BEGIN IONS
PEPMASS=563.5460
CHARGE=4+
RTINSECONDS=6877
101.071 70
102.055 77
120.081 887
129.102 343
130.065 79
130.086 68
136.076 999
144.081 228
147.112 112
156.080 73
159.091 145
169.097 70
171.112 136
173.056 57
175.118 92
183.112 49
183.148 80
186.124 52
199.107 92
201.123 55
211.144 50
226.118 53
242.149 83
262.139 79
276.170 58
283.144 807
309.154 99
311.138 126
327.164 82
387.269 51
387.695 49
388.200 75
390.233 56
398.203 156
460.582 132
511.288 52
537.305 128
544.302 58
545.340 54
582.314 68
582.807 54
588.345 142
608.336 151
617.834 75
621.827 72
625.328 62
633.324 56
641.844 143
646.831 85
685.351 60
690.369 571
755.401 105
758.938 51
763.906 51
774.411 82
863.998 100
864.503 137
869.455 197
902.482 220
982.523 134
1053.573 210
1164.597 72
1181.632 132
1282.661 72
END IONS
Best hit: IAKDEGANAFFK(cam)GAWSNVLR - 30%; else (cam)-IAKDEGANAFFKGAWSNVLR - 10%
The fragments leave the site open.
Precursor neutral mass: 2250.155 Da
Marked peaks (first sequence): {"Imm-E": 102.055, "Imm-F": 120.081, "Imm-W": 159.091, "y1": 175.118, "y3": 387.269, "y9(2+)": 544.302, "y5": 588.345, "y10(2+)": 617.834, "b7": 685.351, "y8": 902.482}

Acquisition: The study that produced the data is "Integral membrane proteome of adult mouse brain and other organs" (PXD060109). The sample was obtained from Mus musculus. Experimental condition: genotype: wild type; material: kidney; extract: integral membrane fraction (carbonate-extracted); time: adult. Cleavage enzyme: trypsin.